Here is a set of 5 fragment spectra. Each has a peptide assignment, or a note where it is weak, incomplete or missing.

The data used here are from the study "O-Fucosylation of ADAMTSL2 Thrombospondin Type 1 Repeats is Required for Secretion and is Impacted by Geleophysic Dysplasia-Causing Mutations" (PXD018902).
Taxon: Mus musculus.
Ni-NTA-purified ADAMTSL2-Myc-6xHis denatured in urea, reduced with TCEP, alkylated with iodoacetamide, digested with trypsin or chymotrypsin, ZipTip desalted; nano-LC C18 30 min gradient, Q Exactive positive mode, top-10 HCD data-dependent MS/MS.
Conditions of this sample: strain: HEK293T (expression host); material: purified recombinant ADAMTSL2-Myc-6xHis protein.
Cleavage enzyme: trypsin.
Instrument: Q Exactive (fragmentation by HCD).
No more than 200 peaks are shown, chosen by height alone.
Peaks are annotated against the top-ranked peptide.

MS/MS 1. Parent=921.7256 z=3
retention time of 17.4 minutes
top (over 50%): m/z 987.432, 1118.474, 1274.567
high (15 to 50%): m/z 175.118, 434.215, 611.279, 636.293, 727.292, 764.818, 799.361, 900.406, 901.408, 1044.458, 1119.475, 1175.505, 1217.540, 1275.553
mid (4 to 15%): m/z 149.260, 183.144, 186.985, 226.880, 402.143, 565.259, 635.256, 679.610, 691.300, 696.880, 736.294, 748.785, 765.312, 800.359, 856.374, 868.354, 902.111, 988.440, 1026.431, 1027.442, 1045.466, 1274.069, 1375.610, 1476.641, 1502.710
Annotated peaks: y1 +R = 175.12; y3 +C[Carbamidomethyl]V = 434.22; y4 +M = 565.26; y5 +A = 636.29; y6 +Y = 799.36; y7 +T = 900.41; y8 +S = 987.43; y9 +M = 1118.47; y10 +V = 1217.54; y11 +G = 1274.57; y12 +T = 1375.61; y13 +T = 1476.64; b5 = 611.28; b7 +PC[Carbamidomethyl] = 868.35; b9 +SA = 1026.43; b11-H2O^2 = 635.26; b13-H2O^2 = 736.29; b14-H2O^2 = 764.82; y6 M+1 = 800.36; y7 M+1 = 901.41; y8 M+1 = 988.44; b9 M+1 = 1027.44; y9 M+1 = 1119.48
Proposed sequence: [Carbamidomethyl]-LSSHEPC[Carbamidomethyl]SATC[Carbamidomethyl]TTGVMSTYAMC[Carbamidomethyl]VR (very low, 35%) or LSSH[Carbamidomethyl]EPC[Carbamidomethyl]SATC[Carbamidomethyl]TTGVMSTYAMC[Carbamidomethyl]VR (very low, 30%) or LSSHE[Carbamidomethyl]PC[Carbamidomethyl]SATC[Carbamidomethyl]TTGVMSTYAMC[Carbamidomethyl]VR (very low, 10%)
The doubt is over which residue is modified.

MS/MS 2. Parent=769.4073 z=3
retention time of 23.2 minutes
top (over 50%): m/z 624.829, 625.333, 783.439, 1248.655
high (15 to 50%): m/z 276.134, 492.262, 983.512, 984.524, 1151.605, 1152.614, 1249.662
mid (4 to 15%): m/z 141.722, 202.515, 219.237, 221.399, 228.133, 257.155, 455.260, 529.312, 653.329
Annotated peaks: y5 = 529.31; y9 = 983.51; y9^2 = 492.26; y11 +PA = 1151.61; y12 +P = 1248.66; y12^2 = 624.83; b2 +[Carbamidomethyl]-LG = 228.13; b4 +LN = 455.26; b7 +SQL = 783.44; b6-NH3 = 653.33; internal FQ = 276.13; y12^2 M+1 = 625.33; y9 M+1 = 984.52; y11 M+1 = 1152.61; y12 M+1 = 1249.66
Proposed sequence: [Carbamidomethyl]-LGLNSQLFQPPAPEVELGPSR (very low, 35%)

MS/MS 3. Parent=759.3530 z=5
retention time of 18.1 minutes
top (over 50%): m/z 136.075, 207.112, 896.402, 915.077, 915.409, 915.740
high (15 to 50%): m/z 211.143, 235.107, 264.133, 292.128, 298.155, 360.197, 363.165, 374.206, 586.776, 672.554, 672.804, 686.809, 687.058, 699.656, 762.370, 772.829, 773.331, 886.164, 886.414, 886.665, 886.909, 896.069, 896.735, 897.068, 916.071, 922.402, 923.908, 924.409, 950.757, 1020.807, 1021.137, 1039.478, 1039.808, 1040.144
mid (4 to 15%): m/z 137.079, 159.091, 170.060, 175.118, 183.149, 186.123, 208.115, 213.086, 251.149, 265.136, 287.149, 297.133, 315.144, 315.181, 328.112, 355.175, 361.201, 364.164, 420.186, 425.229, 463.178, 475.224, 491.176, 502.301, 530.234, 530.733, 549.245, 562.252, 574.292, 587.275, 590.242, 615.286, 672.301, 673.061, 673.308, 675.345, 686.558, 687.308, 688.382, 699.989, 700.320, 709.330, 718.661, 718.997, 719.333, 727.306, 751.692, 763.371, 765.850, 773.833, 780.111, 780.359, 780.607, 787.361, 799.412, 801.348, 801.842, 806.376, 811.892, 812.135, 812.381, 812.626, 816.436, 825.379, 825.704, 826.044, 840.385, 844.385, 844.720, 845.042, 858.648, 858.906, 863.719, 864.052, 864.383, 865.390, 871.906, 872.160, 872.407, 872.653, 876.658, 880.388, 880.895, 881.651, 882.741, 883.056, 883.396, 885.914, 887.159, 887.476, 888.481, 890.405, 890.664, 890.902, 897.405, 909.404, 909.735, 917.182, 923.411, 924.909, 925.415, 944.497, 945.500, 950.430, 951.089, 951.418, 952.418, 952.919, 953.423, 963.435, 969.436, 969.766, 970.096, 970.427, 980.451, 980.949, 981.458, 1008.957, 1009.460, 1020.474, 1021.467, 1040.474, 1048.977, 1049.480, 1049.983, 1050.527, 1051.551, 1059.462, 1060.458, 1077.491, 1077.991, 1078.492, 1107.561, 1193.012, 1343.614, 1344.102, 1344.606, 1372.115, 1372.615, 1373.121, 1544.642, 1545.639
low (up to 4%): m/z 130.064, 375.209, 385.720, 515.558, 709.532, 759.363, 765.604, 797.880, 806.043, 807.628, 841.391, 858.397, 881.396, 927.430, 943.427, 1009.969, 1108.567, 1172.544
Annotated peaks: no assignments
Proposed sequence: no confident match

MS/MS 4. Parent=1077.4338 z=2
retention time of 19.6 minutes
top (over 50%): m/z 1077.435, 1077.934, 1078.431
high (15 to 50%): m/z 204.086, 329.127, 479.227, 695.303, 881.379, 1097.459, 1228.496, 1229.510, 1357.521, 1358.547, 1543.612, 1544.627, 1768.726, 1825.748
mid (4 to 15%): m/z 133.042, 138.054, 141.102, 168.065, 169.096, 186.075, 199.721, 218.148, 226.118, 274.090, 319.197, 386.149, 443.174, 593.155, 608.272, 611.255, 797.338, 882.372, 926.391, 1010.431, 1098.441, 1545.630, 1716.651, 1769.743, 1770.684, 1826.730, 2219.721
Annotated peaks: y2 +AK = 218.15; y3 +T = 319.20; y4 +C[Carbamidomethyl] = 479.23; y5 +E = 608.27; y6 +S = 695.30; y7 +W = 881.38; y8 +E = 1010.43; y9 +S = 1097.46; y10 +M = 1228.50; y11 +E = 1357.52; y12 +W = 1543.61; y14 +PQ = 1768.73; y15 +G = 1825.75; b2 +PA = 169.10; b3 +C[Carbamidomethyl] = 329.13; b4 +G = 386.15; b6 +PQ = 611.26; b7 +W = 797.34; b8 +E = 926.39; a2 = 141.10; precursor^2 = 1077.44; internal PQ = 226.12; imm C(cam) = 133.04; precursor^2 M+1 = 1077.93; precursor^2 M+2 = 1078.43; y12 M+1 = 1544.63; y12 M+2 = 1545.63; y14 M+1 = 1769.74
Proposed sequence: PAC[Carbamidomethyl]GPQWEMSEWSEC[Carbamidomethyl]TAK (high, 99%)

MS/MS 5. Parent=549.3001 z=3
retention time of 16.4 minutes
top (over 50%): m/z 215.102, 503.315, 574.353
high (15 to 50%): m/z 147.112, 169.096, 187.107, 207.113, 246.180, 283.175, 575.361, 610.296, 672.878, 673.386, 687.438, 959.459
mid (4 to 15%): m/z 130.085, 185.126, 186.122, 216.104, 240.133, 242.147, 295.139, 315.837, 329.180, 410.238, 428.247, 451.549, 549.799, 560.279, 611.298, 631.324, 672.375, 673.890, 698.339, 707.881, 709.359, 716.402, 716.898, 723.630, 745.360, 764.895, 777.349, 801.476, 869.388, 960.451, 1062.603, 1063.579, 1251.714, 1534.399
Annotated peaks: y1 +K = 147.11; y2 +V = 246.18; y5 +GTV = 503.32; y6 +A = 574.35; y7 +I = 687.44; y8 +N = 801.48; y10 +NF = 1062.60; y12^2 +PK[Carbamidomethyl] = 672.88; y13^2 +S = 716.40; b2 +VD = 215.10; b6 = 698.34; b8 +FN = 959.46; y1-NH3 = 130.09; y13-NH3^2 = 707.88; y14-H2O^2 = 764.90; a2 = 187.11; internal IA = 185.13; internal IAG = 242.15; internal PK[Carbamidomethyl] = 283.18; internal AGTV = 329.18; b2 M+1 = 216.10; y6 M+1 = 575.36; y13^2 M+1 = 716.90
Proposed sequence: VDSPK[Carbamidomethyl]NFNIAGTVVK (medium, 70%)